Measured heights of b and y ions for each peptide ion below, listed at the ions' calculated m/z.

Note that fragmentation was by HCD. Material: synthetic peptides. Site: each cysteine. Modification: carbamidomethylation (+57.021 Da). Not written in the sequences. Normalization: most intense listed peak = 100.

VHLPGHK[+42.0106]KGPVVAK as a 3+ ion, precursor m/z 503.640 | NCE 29
868.561|5% y8
705.422|4% y13 2+
698.456|10% y7
681.904|4% b13 2+
646.385|4% b12 2+
641.352|2% b6
636.893|84% y12 2+
596.851|5% b11 2+
580.351|100% y11 2+
570.361|16% y6
547.317|2% b10 2+
531.825|7% y10 2+
513.340|2% y5
470.280|2% b8 2+
434.784|7% y8 2+
406.232|4% b7 2+
350.219|38% b3
317.218|7% y3
237.135|67% b2
218.150|14% y2
147.113|14% y1

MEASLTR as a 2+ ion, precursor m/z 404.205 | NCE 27
676.362|56% y6
547.320|100% y5
476.283|21% y4
389.251|6% y3
332.127|4% b3
276.167|4% y2
261.090|28% b2
238.645|1% y4 2+
175.119|5% y1

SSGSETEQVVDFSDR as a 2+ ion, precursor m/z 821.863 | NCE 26
1468.655|6% y13
1411.634|5% y12
1324.602|19% y11
1195.559|69% y10
1119.480|6% b11
1094.511|58% y9
1004.453|8% b10
965.469|58% y8
905.385|20% b9
837.410|62% y7
806.316|15% b8
778.347|5% y14 2+
738.342|100% y6
734.831|4% y13 2+
678.258|10% b7
639.273|89% y5
549.215|8% b6
524.246|40% y4
448.167|11% b5
377.178|28% y3
319.125|10% b4
290.146|9% y2
232.093|3% b3
175.119|13% y1
175.071|7% b2

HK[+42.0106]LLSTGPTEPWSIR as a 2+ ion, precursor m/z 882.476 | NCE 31
1626.885|12% y14
1456.779|86% y13
1343.695|54% y12
1230.611|59% y11
1143.579|32% y10
1106.584|7% b10
1042.532|41% y9
985.510|24% y8
779.441|8% b7
722.420|3% b6
658.367|38% y5
621.372|5% b5
534.340|21% b4
421.256|30% b3
375.235|3% y3
308.172|100% b2
288.203|3% y2
175.119|10% y1

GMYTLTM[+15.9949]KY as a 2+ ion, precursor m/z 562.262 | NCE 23
942.442|10% b8
935.454|91% y7
814.347|4% b7
772.391|100% y6
671.343|56% y5
667.312|4% b6
566.264|8% b5
558.259|69% y4
533.751|4% y8 2+
471.725|5% b8 2+
468.231|86% y7 2+
457.212|15% y3
453.180|21% b4
386.699|2% y6 2+
352.133|27% b3
310.176|18% y2
189.069|31% b2
182.081|18% y1

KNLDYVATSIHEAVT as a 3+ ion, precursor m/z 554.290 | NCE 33
1105.589|4% b10
992.505|2% b9
928.473|3% y9
905.473|1% b8
857.436|4% y8
804.425|5% b7
771.402|3% b14 2+
756.389|3% y7
733.388|16% b6
721.867|39% b13 2+
686.349|43% b12 2+
669.357|2% y6
634.320|37% b5
621.828|21% b11 2+
556.273|4% y5
471.256|15% b4
453.240|5% b8 2+
402.716|1% b7 2+
367.198|2% b6 2+
356.229|5% b3
243.145|5% b2
219.134|6% y2
120.066|100% y1
110.071|22% Imm-H

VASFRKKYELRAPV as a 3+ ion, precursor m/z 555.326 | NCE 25
847.467|18% y7
817.504|3% b7
782.952|55% y13 2+
747.433|100% y12 2+
725.420|4% b12 2+
703.917|7% y11 2+
689.409|8% b6
684.404|10% y6
611.851|3% b10 2+
490.787|16% b8 2+
488.285|11% y8 2+
424.237|5% y7 2+
409.256|33% b7 2+
258.145|2% b3
215.139|5% y2
171.113|18% b2
118.086|1% y1

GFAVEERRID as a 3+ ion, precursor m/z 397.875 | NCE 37
817.416|3% y6
688.374|3% y5
559.331|3% y4
494.265|3% y8 2+
458.746|100% y7 2+
409.212|50% y6 2+
403.230|21% y3
344.690|96% y5 2+
280.169|68% y4 2+
276.134|2% b3
205.097|58% b2
134.045|17% y1

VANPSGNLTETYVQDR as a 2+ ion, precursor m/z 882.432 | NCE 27
1593.750|2% y14
1479.707|24% y13
1382.655|8% y12
1295.623|15% y11
1238.601|8% y10
1124.558|10% y9
1011.474|29% y8
910.427|13% y7
854.437|2% b9
797.379|24% y14 2+
781.384|11% y6
753.389|4% b8
740.357|100% y13 2+
680.336|7% y5
640.305|3% b7
526.262|1% b6
517.273|7% y4
469.241|5% b5
418.204|10% y3
290.146|3% y2
285.156|12% b3
175.119|3% y1
171.113|7% b2

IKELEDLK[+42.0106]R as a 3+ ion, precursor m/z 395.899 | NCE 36
944.505|20% y7
815.462|27% y6
702.378|16% y5
573.336|57% y4
458.309|70% y3
371.229|24% b3
345.224|100% y2
242.186|12% b2
229.658|2% y3 2+
175.119|66% y1